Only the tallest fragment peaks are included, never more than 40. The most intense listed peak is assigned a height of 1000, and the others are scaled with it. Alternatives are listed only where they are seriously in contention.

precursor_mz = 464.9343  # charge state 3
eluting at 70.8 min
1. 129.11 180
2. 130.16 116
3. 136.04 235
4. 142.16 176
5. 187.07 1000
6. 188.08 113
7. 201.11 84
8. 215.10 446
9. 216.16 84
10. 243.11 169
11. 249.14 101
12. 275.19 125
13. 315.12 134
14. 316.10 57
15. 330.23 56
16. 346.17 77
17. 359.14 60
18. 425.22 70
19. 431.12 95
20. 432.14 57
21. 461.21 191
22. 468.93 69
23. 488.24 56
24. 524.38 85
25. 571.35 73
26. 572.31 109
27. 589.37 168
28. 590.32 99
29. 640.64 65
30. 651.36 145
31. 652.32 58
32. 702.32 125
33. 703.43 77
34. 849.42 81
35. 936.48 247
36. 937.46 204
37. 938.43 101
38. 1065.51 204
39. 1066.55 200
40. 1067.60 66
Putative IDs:
  ITLESFLQWKK (confidence 0.99)
Calculated mass: 1391.7813 Da | Precursor mass error: -0.2 ppm | Backbone bonds with an ion: 9 of 10 | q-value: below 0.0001 | Residues the ladder does not order: none
Fragment annotation:
275.19  y2
461.21  y3
589.37  y4
702.32  y5
849.42  y6
425.22  y6²⁺
936.48  y7
468.93  y7²⁺
1065.51  y8
640.64  y10²⁺
215.10  b2
346.17  b6²⁺
571.35  y4-H2O
572.31  y4-NH3
524.38  y8-H2O²⁺
187.07  a2

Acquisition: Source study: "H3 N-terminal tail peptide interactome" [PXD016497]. Organism: Xenopus laevis. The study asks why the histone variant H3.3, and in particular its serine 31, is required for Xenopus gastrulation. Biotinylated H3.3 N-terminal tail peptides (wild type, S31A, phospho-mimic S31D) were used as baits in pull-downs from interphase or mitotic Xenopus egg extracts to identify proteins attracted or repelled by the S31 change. Sample conditions: material: egg extract; extract: biotinylated H3.3 N-terminal tail peptide pull-down, streptavidin beads. Proteolytic enzyme: trypsin. Spectra were recorded on Orbitrap Fusion using HCD fragmentation. Expect fragment mass errors of up to 0.5 m/z.